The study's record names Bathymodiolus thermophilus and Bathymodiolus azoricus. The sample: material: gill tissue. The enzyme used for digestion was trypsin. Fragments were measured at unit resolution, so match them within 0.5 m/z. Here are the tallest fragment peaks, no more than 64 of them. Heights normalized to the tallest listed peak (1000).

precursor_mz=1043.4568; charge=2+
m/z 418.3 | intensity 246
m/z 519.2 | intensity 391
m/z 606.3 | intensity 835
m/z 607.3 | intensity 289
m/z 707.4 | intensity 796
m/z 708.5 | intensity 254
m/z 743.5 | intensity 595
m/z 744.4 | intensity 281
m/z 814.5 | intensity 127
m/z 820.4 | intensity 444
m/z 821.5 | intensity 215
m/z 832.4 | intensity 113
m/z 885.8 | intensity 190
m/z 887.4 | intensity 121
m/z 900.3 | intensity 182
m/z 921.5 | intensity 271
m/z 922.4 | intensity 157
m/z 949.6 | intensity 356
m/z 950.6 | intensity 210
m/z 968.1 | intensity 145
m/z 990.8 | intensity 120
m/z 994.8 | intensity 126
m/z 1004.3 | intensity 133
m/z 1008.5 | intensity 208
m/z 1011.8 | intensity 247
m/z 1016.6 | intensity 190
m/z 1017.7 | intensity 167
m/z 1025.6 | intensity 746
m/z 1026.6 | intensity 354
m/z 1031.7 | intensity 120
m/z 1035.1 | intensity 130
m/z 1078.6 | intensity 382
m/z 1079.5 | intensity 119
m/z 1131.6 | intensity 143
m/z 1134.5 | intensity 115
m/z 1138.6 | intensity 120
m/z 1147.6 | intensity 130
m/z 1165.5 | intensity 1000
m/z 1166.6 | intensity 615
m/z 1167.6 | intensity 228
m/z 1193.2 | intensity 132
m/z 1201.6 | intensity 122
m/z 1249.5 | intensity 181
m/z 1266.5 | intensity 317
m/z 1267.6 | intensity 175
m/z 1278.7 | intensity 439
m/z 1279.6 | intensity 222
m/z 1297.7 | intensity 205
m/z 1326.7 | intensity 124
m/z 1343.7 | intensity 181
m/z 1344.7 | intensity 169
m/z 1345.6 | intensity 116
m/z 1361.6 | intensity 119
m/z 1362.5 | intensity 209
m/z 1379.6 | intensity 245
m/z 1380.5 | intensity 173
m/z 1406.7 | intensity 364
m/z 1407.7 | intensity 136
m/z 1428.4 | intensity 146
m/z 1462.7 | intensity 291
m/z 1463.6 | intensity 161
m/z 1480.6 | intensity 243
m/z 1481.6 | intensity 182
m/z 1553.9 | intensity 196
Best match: ASENMM[+15.9949]QLSEELTSTENR (prob. 0.80) / ASENM[+15.9949]MQLSEELTSTENR (prob. 0.20)
The site of the modification is ambiguous.
Matched peaks (best match): y3 418.3, y4 519.2, y5 606.3, y5 isotope 607.3, y6 707.4, y6 isotope 708.5, y7 820.4, y7 isotope 821.5, b8 921.5, b8 isotope 922.4, y8 949.6, y8 isotope 950.6, b9 1008.5, y9 1078.6, y9 isotope 1079.5, y10-18 1147.6, y10 1165.5, y10 isotope 1166.6, b11-17 1249.5, b11 1266.5, b11 isotope 1267.6, y11 1278.7, y11 isotope 1279.6, b12-18 1361.6, b12-17 1362.5, b12 1379.6, b12 isotope 1380.5, y12 1406.7, y12 isotope 1407.7, b13-18 1462.7, b13-18 isotope 1463.6, b13 1480.6, b13 isotope 1481.6